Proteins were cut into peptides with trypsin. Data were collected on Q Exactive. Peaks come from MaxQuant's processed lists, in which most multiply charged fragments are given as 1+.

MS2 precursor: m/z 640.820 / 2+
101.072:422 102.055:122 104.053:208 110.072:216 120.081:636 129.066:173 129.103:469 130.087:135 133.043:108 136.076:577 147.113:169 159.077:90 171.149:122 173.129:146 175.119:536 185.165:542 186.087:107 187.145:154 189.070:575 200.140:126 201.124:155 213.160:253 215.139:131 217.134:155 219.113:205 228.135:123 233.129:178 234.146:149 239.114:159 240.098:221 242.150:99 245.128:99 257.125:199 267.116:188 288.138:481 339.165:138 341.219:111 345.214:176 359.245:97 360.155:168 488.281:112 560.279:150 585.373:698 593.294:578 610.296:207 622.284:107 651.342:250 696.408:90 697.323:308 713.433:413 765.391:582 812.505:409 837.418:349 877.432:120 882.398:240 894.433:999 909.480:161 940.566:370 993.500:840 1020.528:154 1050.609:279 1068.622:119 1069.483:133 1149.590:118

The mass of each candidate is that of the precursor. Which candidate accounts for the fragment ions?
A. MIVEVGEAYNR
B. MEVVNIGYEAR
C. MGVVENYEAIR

MGVVENYEAIR, candidate C. Match counts for b and y ions: 3 for A, 4 for B and 10 for C.

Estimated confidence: 99%
Peak annotations:
| m/z | ion |
|---|---|
| 102.055 | imm E |
| 104.053 | imm M |
| 136.076 | imm Y |
| 175.119 | y1 |
| 189.070 | b2 |
| 288.138 | b3 |
| 359.245 | y3 |
| 488.281 | y4 |
| 651.342 | y5 |
| 765.391 | y6 |
| 894.433 | y7 |
| 993.500 | y8 |
| 1149.590 | y10 |